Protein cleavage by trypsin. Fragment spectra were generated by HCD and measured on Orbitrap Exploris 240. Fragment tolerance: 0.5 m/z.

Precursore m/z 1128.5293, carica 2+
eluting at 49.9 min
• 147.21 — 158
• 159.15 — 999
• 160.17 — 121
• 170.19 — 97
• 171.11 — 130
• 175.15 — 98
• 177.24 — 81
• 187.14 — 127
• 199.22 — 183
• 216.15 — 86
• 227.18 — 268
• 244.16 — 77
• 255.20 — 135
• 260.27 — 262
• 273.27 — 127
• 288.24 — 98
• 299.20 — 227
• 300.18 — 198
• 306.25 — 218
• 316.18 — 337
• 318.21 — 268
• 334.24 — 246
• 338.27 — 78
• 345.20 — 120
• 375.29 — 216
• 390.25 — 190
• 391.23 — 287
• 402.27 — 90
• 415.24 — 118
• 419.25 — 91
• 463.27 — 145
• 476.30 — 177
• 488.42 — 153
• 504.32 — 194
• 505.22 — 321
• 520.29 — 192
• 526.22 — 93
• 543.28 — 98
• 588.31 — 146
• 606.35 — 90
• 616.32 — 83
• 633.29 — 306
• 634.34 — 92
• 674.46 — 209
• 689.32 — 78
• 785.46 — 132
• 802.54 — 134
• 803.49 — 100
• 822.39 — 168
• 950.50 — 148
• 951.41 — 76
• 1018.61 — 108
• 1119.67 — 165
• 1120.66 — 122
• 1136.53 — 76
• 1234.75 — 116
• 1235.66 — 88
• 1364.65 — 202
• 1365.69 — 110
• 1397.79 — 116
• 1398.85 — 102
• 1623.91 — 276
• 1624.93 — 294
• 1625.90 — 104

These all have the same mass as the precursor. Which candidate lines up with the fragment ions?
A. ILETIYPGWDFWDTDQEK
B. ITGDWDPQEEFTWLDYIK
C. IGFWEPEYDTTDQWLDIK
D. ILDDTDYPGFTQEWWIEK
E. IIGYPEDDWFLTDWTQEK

Option C. Totals of matched b and y ions: 3 for A, 3 for B, 15 for C, 4 for D and 3 for E.

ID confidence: confident, 99%
What each peak is: 147.21: y1, 159.15: Imm-W, 171.11: b2, 260.27: y2, 318.21: b3, 375.29: y3, 476.30: a4, 488.42: y4, 504.32: b4, 633.29: b5, 634.34: b5 iso1, 674.46: y5, 785.46: y6-NH3, 802.54: y6, 1018.61: y8, 1119.67: y9, 1120.66: y9 iso1, 1234.75: y10, 1235.66: y10 iso1, 1397.79: y11, 1398.85: y11 iso1, 1623.91: y13, 1624.93: y13 iso1